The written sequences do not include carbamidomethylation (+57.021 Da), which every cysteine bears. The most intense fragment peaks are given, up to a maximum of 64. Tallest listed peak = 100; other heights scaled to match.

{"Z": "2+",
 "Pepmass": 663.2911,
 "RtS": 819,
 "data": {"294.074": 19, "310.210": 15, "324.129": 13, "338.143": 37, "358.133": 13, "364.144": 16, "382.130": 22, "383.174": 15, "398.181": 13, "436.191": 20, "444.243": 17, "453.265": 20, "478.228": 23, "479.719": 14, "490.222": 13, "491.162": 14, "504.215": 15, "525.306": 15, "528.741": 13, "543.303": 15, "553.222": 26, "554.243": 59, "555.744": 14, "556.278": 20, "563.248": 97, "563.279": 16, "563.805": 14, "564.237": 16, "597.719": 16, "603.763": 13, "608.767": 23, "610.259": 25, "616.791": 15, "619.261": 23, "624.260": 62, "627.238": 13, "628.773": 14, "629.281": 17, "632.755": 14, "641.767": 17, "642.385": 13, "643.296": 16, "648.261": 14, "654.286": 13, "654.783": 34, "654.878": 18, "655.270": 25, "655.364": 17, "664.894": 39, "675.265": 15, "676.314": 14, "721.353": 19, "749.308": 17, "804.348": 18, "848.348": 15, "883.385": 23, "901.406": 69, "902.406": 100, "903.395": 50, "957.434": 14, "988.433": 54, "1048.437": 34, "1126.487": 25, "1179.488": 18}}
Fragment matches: y4 at 478.228; y6 at 804.348; y7 at 901.406; y8 at 988.433; y9^2 at 563.248; b3 at 338.143; b7 at 848.348; b9 at 1048.437; y5-NH3 at 624.260; y7-H2O at 883.385; y9-H2O^2 at 554.243; y10-NH3^2 at 619.261; b5-H2O at 504.215; parent-H2O^2 at 654.286; parent-NH3^2 at 654.783; YEA internal at 364.144; PYYE internal at 553.222
Candidates, best first:
1) AEHSPYYEAMK (very high)
Modified residues: none | Monoisotopic mass: 1324.5758 Da | Mass error: -6.1 ppm | Matched intensity: 41% | Neutral mass: 1324.568 Da

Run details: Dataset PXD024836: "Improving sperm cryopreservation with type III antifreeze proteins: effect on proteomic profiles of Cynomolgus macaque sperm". Washed sperm were sonicated in lysis buffer, and protein was quantified by BCA and digested with trypsin. Peptides were separated on a 25 cm C18 column with a nanoElute UHPLC and analysed label-free on a timsTOF Pro in PASEF mode. The sample: organism: Macaca fascicularis; material: sperm. The digesting enzyme was trypsin. Acquired on timsTOF Pro.